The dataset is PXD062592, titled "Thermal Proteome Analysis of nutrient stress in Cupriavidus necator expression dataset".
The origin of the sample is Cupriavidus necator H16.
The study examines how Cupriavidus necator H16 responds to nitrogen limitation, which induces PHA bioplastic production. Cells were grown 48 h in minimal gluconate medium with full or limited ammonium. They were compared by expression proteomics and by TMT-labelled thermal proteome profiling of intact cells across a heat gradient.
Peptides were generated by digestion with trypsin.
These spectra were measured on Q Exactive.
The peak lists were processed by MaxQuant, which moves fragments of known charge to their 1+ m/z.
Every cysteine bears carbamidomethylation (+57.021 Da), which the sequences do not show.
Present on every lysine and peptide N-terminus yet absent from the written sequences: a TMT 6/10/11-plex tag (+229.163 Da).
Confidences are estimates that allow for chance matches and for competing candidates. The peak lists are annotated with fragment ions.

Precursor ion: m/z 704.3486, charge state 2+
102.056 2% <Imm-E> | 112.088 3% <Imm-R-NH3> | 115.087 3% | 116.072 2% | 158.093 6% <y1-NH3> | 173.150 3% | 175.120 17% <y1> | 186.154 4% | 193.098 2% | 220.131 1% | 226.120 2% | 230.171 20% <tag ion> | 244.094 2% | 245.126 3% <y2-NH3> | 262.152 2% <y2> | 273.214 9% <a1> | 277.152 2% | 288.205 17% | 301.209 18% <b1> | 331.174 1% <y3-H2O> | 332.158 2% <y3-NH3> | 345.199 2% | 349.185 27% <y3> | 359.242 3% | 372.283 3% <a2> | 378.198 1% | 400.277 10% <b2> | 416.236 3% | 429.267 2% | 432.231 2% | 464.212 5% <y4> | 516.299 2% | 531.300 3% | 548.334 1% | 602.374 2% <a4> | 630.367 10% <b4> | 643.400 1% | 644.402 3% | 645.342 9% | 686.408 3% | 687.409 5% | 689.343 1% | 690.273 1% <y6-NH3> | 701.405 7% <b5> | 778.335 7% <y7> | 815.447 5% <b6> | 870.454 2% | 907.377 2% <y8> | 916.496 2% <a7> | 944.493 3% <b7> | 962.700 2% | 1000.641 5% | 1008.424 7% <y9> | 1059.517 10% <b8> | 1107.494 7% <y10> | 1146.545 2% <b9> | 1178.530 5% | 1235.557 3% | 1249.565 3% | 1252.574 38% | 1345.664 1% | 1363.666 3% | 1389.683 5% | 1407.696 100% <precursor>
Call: AVTEANEDSSR (secure, 99%)
Elemental formula: C53[13C]4H95N16[15N]O24
Monoisotopic mass: 1406.6840 Da
Source protein: Translation initiation factor IF-2 (infB, Q0K9B9)
Location: 190-200
Stretches of unproven order: none